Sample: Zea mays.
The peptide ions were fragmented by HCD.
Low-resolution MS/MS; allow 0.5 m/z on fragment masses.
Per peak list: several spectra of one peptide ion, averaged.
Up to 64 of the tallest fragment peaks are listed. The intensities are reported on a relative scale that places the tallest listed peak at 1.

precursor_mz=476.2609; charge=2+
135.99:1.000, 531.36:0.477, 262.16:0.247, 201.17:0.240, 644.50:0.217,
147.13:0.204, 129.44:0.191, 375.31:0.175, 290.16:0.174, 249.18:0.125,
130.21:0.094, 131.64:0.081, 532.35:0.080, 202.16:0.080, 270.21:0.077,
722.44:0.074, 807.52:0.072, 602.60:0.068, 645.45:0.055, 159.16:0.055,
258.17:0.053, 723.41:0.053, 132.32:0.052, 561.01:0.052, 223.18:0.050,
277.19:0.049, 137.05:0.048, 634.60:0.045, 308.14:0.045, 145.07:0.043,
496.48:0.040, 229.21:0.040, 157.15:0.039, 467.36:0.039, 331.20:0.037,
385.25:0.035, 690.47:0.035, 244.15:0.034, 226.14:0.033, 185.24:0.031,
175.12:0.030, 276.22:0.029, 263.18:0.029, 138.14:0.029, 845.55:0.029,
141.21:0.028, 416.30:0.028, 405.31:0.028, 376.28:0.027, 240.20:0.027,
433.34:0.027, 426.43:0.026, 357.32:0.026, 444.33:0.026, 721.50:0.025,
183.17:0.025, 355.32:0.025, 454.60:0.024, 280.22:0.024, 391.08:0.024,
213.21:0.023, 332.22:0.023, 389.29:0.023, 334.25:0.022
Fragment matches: [(135.99, "immonium Y"), (531.36, "y5"), (262.16, "y2"), (644.50, "y6"), (147.13, "y1"), (375.31, "y3"), (290.16, "b3-H2O"), (532.35, "y5 iso1"), (807.52, "y7"), (645.45, "y6 iso1"), (308.14, "b3"), (145.07, "b2"), (690.47, "b7"), (244.15, "y2-H2O"), (376.28, "y3 iso1"), (357.32, "y3-H2O"), (280.22, "a3")]
Best match: GSYLGVIDK
Estimated confidence: confident, 99%
Other candidates: nothing close
Mods: none
Intensity explained: 56%
Backbone bonds with an ion: 6 of 8